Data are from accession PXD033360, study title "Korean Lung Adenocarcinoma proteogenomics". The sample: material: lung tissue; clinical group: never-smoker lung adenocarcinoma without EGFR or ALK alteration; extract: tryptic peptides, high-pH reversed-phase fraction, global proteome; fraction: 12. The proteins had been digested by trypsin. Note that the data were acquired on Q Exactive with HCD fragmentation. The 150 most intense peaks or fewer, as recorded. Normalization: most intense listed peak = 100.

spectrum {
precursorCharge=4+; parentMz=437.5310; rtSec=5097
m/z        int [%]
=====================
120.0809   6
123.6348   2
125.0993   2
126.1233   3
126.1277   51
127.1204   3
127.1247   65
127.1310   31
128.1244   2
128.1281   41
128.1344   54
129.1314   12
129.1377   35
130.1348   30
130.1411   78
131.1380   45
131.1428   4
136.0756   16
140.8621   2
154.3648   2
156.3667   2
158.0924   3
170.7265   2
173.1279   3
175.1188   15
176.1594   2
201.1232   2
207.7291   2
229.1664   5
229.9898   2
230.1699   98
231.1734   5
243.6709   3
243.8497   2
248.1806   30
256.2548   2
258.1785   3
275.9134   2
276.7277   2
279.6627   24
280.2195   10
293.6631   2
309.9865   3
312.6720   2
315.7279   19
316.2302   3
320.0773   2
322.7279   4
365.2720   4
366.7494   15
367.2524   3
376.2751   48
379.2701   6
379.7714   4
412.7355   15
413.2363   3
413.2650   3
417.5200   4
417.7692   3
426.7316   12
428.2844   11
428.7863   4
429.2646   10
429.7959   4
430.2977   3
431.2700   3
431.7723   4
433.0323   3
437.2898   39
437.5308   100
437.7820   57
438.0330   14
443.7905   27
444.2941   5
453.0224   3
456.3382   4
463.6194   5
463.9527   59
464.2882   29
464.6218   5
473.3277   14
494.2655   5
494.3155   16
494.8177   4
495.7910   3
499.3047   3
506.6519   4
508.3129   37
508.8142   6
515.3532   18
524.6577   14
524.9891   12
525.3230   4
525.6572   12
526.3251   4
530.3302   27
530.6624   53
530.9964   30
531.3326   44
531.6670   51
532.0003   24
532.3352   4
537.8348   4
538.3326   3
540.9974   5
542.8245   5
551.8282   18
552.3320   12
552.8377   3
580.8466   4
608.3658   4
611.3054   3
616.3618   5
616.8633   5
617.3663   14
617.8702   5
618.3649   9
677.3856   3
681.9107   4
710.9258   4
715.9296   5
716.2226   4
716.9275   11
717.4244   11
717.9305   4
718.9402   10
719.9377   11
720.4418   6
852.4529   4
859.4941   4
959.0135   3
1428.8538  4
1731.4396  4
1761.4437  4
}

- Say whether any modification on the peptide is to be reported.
  Yes. On the peptide: a TMT 6/10/11-plex tag on the N-terminus, a TMT 6/10/11-plex tag on K1 and a TMT 6/10/11-plex tag on K9.

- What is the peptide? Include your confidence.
  [TMT6plex]-K[TMT6plex]GIEESLRK[TMT6plex], very strong, 99%

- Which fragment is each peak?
  reporter 126.1233 | reporter 126.1277 | reporter 127.1204 | reporter 127.1247 | reporter 127.1310 | reporter 128.1244 | reporter 128.1281 | reporter 128.1344 | reporter 129.1314 | reporter 129.1377 | reporter 130.1348 | reporter 130.1411 | reporter 131.1380 | reporter 131.1428 | whole tag 230.1699 | whole tag iso1 231.1734 | y2-NH3 2+ 258.1785 | b2 2+ 322.7279 | y4 2+ 366.7494 | y4 2+ iso1 367.2524 | y1 376.2751 | b3 2+ 379.2701 | b3 2+ iso1 379.7714 | y5 2+ 431.2700 | p-H2O 4+ 433.0323 | p 4+ 437.5308 | p 4+ iso1 437.7820 | p 4+ iso2 438.0330 | b4 2+ 443.7905 | b4 2+ iso1 444.2941 | y6 2+ 495.7910 | b5-H2O 2+ 499.3047 | b5 2+ 508.3129 | b5 2+ iso1 508.8142 | y2-NH3 515.3532 | b6-H2O 2+ 542.8245 | b6 2+ 551.8282 | b6 2+ iso1 552.3320 | b6 2+ iso2 552.8377 | y8 2+ 580.8466 | b7 2+ 608.3658

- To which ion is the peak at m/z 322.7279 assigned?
  Peak at m/z 322.7279, assigned b2 2+: the first 2 residues (KG), charge 2+.

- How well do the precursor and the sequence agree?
  The deviation from the calculated m/z of 437.5316 is -1.3 ppm.